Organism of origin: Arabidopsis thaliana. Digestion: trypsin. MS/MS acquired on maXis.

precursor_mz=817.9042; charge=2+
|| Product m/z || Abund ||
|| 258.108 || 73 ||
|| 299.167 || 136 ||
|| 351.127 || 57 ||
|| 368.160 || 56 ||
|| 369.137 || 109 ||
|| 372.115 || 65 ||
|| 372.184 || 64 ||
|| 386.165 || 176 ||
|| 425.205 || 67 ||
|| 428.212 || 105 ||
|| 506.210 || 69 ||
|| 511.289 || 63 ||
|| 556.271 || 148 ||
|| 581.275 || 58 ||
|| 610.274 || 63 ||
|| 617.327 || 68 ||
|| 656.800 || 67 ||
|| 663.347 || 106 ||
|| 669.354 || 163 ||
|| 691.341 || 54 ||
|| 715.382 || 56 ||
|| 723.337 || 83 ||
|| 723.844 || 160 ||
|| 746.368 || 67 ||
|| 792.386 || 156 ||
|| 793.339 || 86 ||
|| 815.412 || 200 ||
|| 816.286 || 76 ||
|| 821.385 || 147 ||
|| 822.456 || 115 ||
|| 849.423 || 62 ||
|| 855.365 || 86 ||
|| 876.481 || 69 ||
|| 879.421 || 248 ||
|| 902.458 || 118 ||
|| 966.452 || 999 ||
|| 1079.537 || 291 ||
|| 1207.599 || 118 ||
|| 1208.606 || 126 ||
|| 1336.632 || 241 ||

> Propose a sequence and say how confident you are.
AVQEQLSSEM[Oxidation]EVLR (confidence 0.99)

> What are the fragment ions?
mz,ion
258.11,int(QE)
299.17,b3
386.17,int(QEQ)
428.21,b4
556.27,b5
663.35,y5
669.35,b6
723.84,y12-H2O 2+
792.39,y6
879.42,y7
902.46,y8-CH4SO
966.45,y8
1079.54,y9
1207.60,y10
1208.61,y10 13C
1336.63,y11